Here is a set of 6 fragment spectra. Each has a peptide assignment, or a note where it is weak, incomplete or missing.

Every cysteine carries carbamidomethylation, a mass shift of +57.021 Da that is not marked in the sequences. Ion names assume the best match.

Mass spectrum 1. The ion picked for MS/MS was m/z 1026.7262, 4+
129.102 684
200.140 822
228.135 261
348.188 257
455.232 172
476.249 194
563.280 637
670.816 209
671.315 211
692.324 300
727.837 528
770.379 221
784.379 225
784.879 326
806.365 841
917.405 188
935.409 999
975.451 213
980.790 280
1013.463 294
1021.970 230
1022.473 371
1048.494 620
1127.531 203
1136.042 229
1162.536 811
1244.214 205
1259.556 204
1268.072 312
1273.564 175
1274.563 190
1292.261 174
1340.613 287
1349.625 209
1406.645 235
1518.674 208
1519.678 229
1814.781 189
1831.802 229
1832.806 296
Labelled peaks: none made
Best hit: no peptide assigned

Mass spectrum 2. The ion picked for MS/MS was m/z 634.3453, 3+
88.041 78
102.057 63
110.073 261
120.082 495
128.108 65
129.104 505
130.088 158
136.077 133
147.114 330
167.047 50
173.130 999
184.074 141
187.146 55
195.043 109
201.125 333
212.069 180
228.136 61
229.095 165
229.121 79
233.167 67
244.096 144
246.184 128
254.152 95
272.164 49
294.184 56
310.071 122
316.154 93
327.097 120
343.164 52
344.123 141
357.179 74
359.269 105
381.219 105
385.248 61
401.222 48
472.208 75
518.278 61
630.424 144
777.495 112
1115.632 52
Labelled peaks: none made
Best hit: unassigned

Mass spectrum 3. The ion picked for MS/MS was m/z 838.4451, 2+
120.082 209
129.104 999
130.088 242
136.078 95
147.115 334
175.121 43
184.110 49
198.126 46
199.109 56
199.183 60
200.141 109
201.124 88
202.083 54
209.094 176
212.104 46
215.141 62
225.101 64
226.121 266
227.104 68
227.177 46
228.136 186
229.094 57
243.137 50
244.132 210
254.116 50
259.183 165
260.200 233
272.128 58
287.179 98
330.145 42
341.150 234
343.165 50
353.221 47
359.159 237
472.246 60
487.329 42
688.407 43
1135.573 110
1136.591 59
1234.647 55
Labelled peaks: none made
Best hit: unidentified

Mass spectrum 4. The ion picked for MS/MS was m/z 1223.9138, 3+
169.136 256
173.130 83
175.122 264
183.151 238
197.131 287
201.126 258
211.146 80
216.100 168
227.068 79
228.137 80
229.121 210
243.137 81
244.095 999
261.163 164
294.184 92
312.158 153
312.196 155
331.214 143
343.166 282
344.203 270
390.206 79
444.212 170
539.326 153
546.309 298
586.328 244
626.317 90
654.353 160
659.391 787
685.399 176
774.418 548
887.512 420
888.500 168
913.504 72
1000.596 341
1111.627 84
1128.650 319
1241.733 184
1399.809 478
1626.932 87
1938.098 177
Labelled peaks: none made
Best hit: no peptide assigned

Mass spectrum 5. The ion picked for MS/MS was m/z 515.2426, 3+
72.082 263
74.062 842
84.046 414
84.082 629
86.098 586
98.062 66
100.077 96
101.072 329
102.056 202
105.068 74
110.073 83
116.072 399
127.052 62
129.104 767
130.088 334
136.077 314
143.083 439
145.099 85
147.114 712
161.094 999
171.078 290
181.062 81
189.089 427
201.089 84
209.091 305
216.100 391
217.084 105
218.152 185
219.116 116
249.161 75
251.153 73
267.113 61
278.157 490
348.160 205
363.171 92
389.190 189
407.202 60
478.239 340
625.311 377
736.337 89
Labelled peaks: none made
Best hit: not identified

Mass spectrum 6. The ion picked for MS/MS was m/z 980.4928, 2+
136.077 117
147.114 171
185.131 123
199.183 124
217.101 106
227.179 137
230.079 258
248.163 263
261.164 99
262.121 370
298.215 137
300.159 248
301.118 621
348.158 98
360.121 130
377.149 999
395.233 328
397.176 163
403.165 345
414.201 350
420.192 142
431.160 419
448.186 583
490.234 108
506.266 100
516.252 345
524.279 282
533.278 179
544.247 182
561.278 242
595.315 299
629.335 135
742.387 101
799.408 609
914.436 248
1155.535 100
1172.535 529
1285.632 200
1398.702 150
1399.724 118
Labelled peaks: none made
Best hit: no peptide assigned

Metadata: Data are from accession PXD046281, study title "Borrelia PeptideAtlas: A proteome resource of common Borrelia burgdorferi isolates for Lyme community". The sample material stems from Borreliella burgdorferi.